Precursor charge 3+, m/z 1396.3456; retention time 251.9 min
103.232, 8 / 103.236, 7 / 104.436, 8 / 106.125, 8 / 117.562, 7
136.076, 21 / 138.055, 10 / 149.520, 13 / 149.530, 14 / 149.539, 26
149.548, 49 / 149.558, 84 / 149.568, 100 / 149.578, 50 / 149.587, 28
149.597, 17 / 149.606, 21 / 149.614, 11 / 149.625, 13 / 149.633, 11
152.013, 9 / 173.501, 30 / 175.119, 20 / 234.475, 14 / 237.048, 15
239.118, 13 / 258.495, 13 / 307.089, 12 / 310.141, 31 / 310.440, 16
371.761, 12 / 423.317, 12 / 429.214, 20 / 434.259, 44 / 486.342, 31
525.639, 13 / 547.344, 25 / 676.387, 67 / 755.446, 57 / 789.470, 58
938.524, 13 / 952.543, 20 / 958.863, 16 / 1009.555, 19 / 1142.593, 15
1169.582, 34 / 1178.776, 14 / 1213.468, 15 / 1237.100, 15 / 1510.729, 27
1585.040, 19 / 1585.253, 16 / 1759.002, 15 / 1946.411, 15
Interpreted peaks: 136.076: Y immonium | 175.119: y1 | 310.141: int(PPD) | 434.259: b1 | 486.342: y4 | 547.344: b2 | 676.387: b3 | 755.446: y7 | 789.470: b4 | 952.543: b5 | 1009.555: b6 | 1169.582: b7
Match: [TMTpro]-EIELYGC[Carbamidomethyl]PPDFPEEEEEEEESSAK[TMTpro]PGDIVVR (high, 90%)
Calculated mass: 4186.0073 Da | Precursor error: +1.8 ppm | From protein: Leucine--tRNA ligase, cytoplasmic (Lars1, Q8BMJ2) | Organism: Mus musculus

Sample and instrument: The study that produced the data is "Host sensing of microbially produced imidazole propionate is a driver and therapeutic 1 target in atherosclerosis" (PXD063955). The biological material was derived from Mus musculus. The protease used was trypsin. The peptide ions were fragmented by HCD; the mass spectrometer was Orbitrap Fusion.